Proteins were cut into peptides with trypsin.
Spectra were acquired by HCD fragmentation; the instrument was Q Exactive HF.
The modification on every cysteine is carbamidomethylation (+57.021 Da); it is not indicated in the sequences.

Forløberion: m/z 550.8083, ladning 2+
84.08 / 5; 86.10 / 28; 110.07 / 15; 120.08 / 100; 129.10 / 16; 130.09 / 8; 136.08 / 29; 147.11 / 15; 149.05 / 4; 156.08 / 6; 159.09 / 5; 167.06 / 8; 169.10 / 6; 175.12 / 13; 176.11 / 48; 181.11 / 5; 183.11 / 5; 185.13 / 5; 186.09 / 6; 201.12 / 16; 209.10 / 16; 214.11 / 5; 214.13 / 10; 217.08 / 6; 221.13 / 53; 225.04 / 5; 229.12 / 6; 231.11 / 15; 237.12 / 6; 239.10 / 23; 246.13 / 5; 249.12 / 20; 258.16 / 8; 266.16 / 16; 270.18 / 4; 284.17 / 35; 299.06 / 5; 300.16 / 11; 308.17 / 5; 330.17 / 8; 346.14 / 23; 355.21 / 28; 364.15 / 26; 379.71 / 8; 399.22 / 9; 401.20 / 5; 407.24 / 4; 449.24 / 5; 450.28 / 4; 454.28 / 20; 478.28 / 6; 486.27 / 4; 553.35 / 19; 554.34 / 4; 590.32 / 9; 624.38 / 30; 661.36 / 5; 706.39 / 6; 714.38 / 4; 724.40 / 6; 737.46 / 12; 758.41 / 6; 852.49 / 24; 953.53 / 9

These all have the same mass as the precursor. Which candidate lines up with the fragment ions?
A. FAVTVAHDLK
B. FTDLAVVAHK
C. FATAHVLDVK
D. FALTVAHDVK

Which one? B, FTDLAVVAHK. b and y ions matched: 2 for A, 11 for B, 2 for C and 2 for D.

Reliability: high
Peak assignments: 84.08 -> imm K-NH3; 86.10 -> imm L/I; 110.07 -> imm H; 120.08 -> imm F; 129.10 -> y1-H2O; 130.09 -> y1-NH3; 147.11 -> y1; 181.11 -> AH-CO internal; 185.13 -> LA internal; 201.12 -> DL-CO internal; 209.10 -> AH internal; 217.08 -> TD internal; 221.13 -> a2; 229.12 -> DL internal; 231.11 -> b2-H2O; 249.12 -> b2; 266.16 -> y2-H2O; 270.18 -> AVV internal; 284.17 -> y2; 300.16 -> DLA internal; 308.17 -> VAH internal; 330.17 -> TDL internal; 346.14 -> b3-H2O; 355.21 -> y3; 364.15 -> b3; 399.22 -> DLAV internal; 401.20 -> TDLA internal; 454.28 -> y4; 553.35 -> y5; 624.38 -> y6; 737.46 -> y7; 852.49 -> y8; 953.53 -> y9